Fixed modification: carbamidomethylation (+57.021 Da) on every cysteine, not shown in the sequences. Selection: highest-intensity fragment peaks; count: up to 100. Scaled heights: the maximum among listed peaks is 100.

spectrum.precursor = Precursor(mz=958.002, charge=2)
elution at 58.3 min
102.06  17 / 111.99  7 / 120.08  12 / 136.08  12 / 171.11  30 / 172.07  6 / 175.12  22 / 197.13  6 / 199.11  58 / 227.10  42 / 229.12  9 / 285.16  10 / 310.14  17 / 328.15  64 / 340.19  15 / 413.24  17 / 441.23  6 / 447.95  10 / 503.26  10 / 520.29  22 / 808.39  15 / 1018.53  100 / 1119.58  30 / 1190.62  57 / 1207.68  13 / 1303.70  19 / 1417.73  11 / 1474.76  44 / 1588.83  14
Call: TPEIGNLATPINSSPFTR (confidence 99%)
Modifications: none
Matched intensity: 90%
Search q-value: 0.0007
Taxon: Synechococcus elongatus
Order not shown by the fragments: T1-P2, P10-I11, N12-S14, P15-T17
Peak identities:
ion	m/z
imm. E	102.06
imm. F	120.08
a2	171.11
int(GN)	172.07
y1	175.12
b2	199.11
int(PE)	227.10
int(IGN)	285.16
b3-H2O	310.14
b3	328.15
int(PEI)	340.19
a4	413.24
b4	441.23
y4-NH3	503.26
y4	520.29
y7	808.39
y9	1018.53
y10	1119.58
y11	1190.62
y12	1303.70
y13	1417.73
y14	1474.76

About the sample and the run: This sample is of Synechococcus elongatus PCC 7942 = FACHB-805 origin. Sample conditions: strain: PCC 7942; material: isolated thylakoid membranes; genotype: wild type; medium: BG11; treatment: growth light (40 µmol photons m-2 s-1); time: 14 days. Digested with trypsin. The peptides were measured on Q Exactive.